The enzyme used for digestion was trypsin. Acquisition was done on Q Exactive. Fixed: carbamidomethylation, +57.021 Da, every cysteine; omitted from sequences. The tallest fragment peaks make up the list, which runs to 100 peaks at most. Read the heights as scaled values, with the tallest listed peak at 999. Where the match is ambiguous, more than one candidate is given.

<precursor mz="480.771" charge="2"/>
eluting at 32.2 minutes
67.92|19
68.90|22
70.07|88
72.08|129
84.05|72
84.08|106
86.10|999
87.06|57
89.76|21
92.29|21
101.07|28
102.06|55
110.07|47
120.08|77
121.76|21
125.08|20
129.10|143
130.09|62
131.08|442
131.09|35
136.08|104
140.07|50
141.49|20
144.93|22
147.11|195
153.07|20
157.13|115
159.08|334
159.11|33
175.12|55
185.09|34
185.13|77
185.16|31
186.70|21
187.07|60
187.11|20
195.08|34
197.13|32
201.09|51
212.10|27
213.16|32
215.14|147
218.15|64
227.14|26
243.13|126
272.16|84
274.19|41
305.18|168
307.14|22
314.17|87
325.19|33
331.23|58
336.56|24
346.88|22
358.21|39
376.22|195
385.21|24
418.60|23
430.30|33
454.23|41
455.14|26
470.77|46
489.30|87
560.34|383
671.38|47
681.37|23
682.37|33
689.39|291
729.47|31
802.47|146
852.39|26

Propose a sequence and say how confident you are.
SALEAIASAK
Match confidence: 99%

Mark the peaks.
84.05: imm E-H2O, 84.08: imm K-NH3, 86.10: imm L/I, 102.06: imm E, 129.10: y1-H2O, 130.09: y1-NH3, 131.08: a2, 147.11: y1, 157.13: internal-AL-CO, 159.08: b2, 185.13: internal-AL, 201.09: internal-EA, 215.14: internal-LE-CO, 218.15: y2, 243.13: internal-LE, 272.16: b3, 305.18: y3, 314.17: internal-ALE, 358.21: y4-H2O, 376.22: y4, 385.21: internal-ALEA, 454.23: b5-H2O, 489.30: y5, 560.34: y6, 671.38: y7-H2O, 689.39: y7, 802.47: y8

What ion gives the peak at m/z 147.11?
The signal at m/z 147.11 is annotated y1: the last residue (K), charge 1+.

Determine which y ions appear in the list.
y1, y2, y3, y4, y5, y6, y7 and y8.